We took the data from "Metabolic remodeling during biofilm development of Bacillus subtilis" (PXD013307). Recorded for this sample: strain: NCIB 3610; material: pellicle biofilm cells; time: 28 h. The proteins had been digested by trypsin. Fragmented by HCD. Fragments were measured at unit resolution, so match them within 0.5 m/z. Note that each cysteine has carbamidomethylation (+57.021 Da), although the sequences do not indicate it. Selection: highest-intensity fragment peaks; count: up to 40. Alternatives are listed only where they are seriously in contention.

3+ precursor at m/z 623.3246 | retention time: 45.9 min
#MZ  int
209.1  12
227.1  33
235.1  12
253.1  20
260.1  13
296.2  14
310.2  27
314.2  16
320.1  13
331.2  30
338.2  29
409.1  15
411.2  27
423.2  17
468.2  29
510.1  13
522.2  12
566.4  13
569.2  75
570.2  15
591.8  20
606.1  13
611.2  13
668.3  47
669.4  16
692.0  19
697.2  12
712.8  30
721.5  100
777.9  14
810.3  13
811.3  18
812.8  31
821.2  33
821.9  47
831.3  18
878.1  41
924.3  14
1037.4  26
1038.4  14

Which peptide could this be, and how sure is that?
ILSIHDDENYVTHALK
Confidence in the match: near certain, 99%

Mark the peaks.
209.1 b2-H2O, 227.1 b2, 260.1 y2, 296.2 b3-H2O, 314.2 b3, 331.2 y3, 409.1 b4-H2O, 468.2 y4, 510.1 b9-H2O^2, 569.2 y5, 570.2 y5 iso1, 591.8 b10-H2O^2, 668.3 y6, 669.4 y6 iso1, 692.0 b12-H2O^2, 721.5 y12^2, 777.9 y13^2, 821.9 y14^2, 831.3 y7, 878.1 y15^2, 1037.4 b9, 1038.4 b9 iso1

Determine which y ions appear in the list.
y2, y3, y4, y5, y6, y7, y12, y13, y14 and y15.